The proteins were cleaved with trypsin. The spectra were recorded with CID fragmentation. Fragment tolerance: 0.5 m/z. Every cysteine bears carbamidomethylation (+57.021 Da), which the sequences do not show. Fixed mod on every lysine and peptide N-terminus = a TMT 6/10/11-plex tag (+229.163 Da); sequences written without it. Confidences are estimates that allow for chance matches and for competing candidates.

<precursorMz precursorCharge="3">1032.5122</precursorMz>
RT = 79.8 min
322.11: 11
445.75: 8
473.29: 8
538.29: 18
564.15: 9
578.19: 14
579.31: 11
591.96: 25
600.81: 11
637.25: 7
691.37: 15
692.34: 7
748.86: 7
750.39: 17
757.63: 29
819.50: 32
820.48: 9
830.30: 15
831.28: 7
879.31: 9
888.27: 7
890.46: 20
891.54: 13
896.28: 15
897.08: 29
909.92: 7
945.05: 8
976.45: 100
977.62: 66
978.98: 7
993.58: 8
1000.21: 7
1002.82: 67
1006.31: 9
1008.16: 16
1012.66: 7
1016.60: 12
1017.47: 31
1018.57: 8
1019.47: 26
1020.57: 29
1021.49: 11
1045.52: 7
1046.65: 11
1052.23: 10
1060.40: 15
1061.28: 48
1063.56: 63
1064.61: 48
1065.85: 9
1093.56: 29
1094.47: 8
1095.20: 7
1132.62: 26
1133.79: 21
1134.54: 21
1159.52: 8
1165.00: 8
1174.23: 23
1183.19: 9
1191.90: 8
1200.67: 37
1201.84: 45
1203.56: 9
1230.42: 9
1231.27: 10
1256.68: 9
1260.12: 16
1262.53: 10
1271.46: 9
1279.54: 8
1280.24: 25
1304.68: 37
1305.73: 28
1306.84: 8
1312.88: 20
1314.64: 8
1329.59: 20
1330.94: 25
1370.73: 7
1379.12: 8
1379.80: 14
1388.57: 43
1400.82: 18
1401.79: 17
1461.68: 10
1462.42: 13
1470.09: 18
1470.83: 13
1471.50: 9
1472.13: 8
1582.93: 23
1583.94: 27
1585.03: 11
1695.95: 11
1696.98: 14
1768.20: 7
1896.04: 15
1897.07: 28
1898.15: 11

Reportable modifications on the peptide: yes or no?
Nope.

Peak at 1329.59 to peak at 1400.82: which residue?
Taking the difference yields 71.23, in agreement with alanine (A), residue mass 71.04.

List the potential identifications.
1. AYNLQAELGDYDLAEHSPELVSEFR (prob. 99%)

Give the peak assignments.
322.11 is y2, 538.29 is y4, 637.25 is y5, 750.39 is y6, 976.45 is y8, 1063.56 is y9, 1200.67 is y10, 600.81 is y10(2+), 1329.59 is y11, 1400.82 is y12, 757.63 is y13(2+), 1203.56 is y21(2+), 578.19 is b3, 691.37 is b4, 819.50 is b5, 890.46 is b6, 1019.47 is b7, 1132.62 is b8, 1304.68 is b10, 1695.95 is b13, 1896.04 is b15, 1017.47 is b16(2+), 1060.40 is b17(2+), 1230.42 is b20(2+), 1279.54 is b21(2+), 1461.68 is b24(2+), 1045.52 is y9-H2O, 945.05 is y16-H2O(2+), 1008.16 is b16-H2O(2+), 692.34 is b4 iso1, 820.48 is b5 iso1, 891.54 is b6 iso1, 977.62 is y8 iso1, 1064.61 is y9 iso1, 1133.79 is b8 iso1, 1305.73 is b10 iso1, 1401.79 is y12 iso1, 1696.98 is b13 iso1

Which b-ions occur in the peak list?
b3, b4, b5, b6, b7, b8, b10, b13, b15, b16, b17, b20, b21 and b24.

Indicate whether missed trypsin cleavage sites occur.
Missed cleavages: none.

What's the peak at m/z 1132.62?
Ion b8 is the peak at m/z 1132.62: the first 8 residues (AYNLQAEL), charge 1+.